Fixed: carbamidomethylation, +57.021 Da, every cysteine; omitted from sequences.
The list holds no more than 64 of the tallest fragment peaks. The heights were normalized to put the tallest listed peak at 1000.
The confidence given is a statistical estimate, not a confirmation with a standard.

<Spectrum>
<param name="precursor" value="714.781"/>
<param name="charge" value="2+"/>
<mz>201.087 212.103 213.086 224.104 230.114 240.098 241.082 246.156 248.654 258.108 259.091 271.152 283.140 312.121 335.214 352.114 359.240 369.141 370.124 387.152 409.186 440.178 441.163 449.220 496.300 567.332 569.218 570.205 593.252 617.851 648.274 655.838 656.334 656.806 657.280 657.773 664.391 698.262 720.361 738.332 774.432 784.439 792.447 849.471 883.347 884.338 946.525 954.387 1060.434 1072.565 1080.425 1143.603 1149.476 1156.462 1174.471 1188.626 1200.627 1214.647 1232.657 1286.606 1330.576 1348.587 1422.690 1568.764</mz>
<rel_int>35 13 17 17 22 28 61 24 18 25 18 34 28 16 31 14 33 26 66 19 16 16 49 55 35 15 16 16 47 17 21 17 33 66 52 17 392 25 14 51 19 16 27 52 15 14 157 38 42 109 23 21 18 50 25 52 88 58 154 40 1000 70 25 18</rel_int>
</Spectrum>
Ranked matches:
#1 RNPWS(ph)DSESDR (prob. 0.90)
Formula: C54H82N19O25P; Monoisotopic mass: 1427.5467 Da; Intensity explained: 7%; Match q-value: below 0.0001; Protein's organism: Homo sapiens; Observed mass: 1427.547 Da; Order not shown by the fragments: R1-N2, P3-D6, S7-S9, D10-R11
Assigned peaks: 738.332 b6-H3PO4, 1156.462 b10-H3PO4, 593.252 y5, 1060.434 y9-H3PO4, 271.152 b2, 1174.471 y10-H3PO4, 570.205 b9²⁺

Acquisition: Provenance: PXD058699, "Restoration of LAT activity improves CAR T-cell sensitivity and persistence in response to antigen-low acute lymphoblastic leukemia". Source organism: Homo sapiens. The peptides come from proteins digested with trypsin. Mass spectrometer used: Q Exactive HF-X. These are deconvoluted peaks, so an ion of higher charge, the precursor included, can appear at its 1+ m/z.